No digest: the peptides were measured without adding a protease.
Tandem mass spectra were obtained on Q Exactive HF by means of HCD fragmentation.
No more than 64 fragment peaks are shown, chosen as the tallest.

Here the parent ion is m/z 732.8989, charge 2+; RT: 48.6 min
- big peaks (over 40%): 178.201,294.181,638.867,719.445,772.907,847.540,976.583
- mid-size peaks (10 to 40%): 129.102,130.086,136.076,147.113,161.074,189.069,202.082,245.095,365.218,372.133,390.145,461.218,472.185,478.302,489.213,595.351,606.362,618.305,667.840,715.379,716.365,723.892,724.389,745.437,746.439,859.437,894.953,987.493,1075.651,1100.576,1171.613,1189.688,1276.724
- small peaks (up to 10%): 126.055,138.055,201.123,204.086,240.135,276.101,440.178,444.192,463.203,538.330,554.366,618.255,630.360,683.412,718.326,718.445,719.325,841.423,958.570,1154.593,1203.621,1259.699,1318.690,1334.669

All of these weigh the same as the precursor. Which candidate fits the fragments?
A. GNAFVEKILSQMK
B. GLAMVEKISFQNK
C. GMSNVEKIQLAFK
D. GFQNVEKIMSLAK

C.

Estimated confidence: almost certain
Ion assignments:
- 129.10: y1-H2O
- 130.09: y1-NH3
- 147.11: y1
- 161.07: a2
- 189.07: b2
- 202.08: internal SN
- 276.10: b3
- 294.18: y2
- 365.22: y3
- 372.13: b4-H2O
- 390.15: b4
- 461.22: a5
- 472.19: b5-NH3
- 478.30: y4
- 489.21: b5
- 538.33: y9^2
- 595.35: y10^2
- 606.36: y5
- 618.26: b6
- 630.36: y11-NH3^2
- 638.87: y11^2
- 719.45: y6
- 723.89: parent-H2O^2
- 724.39: parent-NH3^2
- 841.42: b8-H2O
- 847.54: y7
- 859.44: b8
- 958.57: y8-H2O
- 976.58: y8
- 987.49: b9
- 1075.65: y9
- 1100.58: b10
- 1154.59: b11-NH3
- 1171.61: b11
- 1189.69: y10
- 1259.70: y11-NH3
- 1276.72: y11
- 1318.69: b12